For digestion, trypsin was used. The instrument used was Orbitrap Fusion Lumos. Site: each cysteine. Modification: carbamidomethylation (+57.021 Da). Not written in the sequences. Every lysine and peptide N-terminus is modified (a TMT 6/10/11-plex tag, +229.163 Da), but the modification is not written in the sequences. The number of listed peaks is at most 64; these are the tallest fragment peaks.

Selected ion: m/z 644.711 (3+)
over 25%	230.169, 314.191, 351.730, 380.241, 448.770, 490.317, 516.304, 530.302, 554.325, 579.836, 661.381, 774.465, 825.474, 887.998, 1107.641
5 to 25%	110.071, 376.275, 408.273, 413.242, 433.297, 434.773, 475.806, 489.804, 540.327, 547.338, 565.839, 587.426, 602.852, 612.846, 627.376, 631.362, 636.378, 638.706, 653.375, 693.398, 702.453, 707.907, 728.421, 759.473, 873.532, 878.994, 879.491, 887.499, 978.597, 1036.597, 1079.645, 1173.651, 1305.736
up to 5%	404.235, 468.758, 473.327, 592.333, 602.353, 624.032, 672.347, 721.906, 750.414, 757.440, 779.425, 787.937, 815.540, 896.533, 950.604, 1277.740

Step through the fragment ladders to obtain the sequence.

The precursor has m/z 644.711 and charge 3+, which gives a neutral mass of 1931.111 Da.

y ladder from the C-terminus, baseline water + proton = 19.018:
y1 376.275: +357.257 = K(+229.16)
y2 433.297: +57.022 = G
y3 490.317: +57.020 = G
y4 627.376: +137.059 = H
y5 728.421: +101.045 = T
y6 825.474: +97.053 = P
Going from the last y ion to the whole peptide (MH+): 1106.64 = a gap (residues unknown)

Stepping through the b ions from the N-terminus, beginning from a proton (1.007):
b1 587.426: +586.419 = K(+229.16) with the terminal +229.16
b2 702.453: +115.027 = D
b3 815.540: +113.087 = L/I
b4 978.597: +163.057 = Y
b5 1107.641: +129.044 = E
b7 1305.736: +198.095 = a mass that would fit P + T

The matched sequence, KDLYEPTHGGK, has a theoretical mass of 1931.108 Da. Telling L from I takes more than these masses.

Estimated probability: 99%
Fragment ions: y1 = 376.275, y2 = 433.297, y3 = 490.317, y4 = 627.376, y4++ = 314.191, y5 = 728.421, y6 = 825.474, y6++ = 413.242, b1 = 587.426, b2 = 702.453, b2++ = 351.730, b3 = 815.540, b3++ = 408.273, b4 = 978.597, b4++ = 489.804, b5 = 1107.641, b5++ = 554.325, b6++ = 602.852, b7 = 1305.736, b7++ = 653.375, b8++ = 721.906, b9++ = 750.414, y6-H2O++ = 404.235, y7-H2O++ = 468.758, a4 = 950.604, a5 = 1079.645, a7 = 1277.740, parent-H2O+++ = 638.706, Imm-H = 110.071, whole tag = 230.169